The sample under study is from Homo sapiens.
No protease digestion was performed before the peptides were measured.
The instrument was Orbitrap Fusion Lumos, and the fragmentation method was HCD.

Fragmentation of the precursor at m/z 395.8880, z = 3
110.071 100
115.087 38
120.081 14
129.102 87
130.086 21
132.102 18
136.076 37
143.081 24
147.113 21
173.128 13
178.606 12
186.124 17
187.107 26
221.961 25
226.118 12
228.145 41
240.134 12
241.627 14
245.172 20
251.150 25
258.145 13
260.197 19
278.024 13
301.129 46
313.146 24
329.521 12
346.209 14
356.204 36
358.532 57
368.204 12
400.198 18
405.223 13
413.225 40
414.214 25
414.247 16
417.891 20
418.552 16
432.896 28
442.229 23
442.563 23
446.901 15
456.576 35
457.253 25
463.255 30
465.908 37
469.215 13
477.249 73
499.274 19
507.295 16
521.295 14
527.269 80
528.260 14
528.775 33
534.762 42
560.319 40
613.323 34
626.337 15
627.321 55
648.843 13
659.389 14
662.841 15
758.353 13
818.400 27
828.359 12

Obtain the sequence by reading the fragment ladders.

Precursor: m/z 395.8880; charge: 3+; neutral mass: 1184.642 Da.

Reading the y ions from the C-terminus, with water plus a proton (19.018) as the start:
y1 147.113: +128.095 = K
y2 260.197: +113.084 = L/I
y4 560.319: +300.122 = a mass that would fit H + Y, or N + W
y5 659.389: +99.070 = V
Step from the last y ion to MH+: 526.26 = a gap, left open

Beginning at a proton (1.007), read the b ions from the N-terminus:
b2 228.145: +227.138 = a mass that would fit A + R, or L/I + N, or Q + V
b3 356.204: +128.059 = Q
b4 413.225: +57.021 = G
b5 527.269: +114.044 = N
b6 626.337: +99.068 = V

These singly charged ions give only part of the sequence: [227.138]QGNV[300.122]LK. I and L are not distinguished.

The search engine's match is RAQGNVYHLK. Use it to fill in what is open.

227.138: RA, 227.138 by calculation
300.122: YH, 300.122 by calculation
The peptide's calculated mass is 1184.641 Da.

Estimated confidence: confident
Ion assignments:
- y1, 147.113
- y2, 260.197
- y4, 560.319
- y5, 659.389
- b2, 228.145
- b3, 356.204
- b3++, 178.606
- b4, 413.225
- b5, 527.269
- b6, 626.337
- y1-H2O, 129.102
- y1-NH3, 130.086
- a5, 499.274
- internal-VYH, 400.198
- internal-YHL, 414.214
- Imm-H, 110.071
- Imm-Y, 136.076